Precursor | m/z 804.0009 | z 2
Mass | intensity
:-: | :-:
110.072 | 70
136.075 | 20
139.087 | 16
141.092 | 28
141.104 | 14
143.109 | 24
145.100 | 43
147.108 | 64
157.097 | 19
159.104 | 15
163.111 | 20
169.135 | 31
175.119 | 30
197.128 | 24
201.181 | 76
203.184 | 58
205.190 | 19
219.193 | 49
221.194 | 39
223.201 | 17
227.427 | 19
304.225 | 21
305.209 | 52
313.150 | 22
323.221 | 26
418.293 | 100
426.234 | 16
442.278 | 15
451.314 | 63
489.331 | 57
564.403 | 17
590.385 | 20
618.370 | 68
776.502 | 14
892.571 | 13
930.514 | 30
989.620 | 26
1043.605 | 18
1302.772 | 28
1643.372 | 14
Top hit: (itraq8)-LAEPSQLLK(itraq8)
Confidence: firm, 99%
PTMs: an iTRAQ 8-plex tag on the N-terminus and an iTRAQ 8-plex tag on K9; Formula: C59[13C]14H127N17[15N]2O20; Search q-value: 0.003; Precursor neutral mass: 1605.987 Da; Residues the ladder does not order: S5-Q6
What each peak is:
418.29: b1
618.37: b3
451.31: y1
489.33: b2
305.21: tag ion
930.51: b6
989.62: y6
313.15: internal-PSQ
590.39: a3
1043.61: b7
564.40: y2
426.23: internal-PSQL
892.57: y5

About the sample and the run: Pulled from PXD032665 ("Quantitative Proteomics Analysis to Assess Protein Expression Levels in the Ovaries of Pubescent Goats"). Sampled organism(s): Capra hircus. Experimental condition: strain: Anhui white goat; material: ovary; itraq mix: prepubertal and pubertal ovaries. Proteolysis: trypsin. Note that the instrument was Q Exactive HF.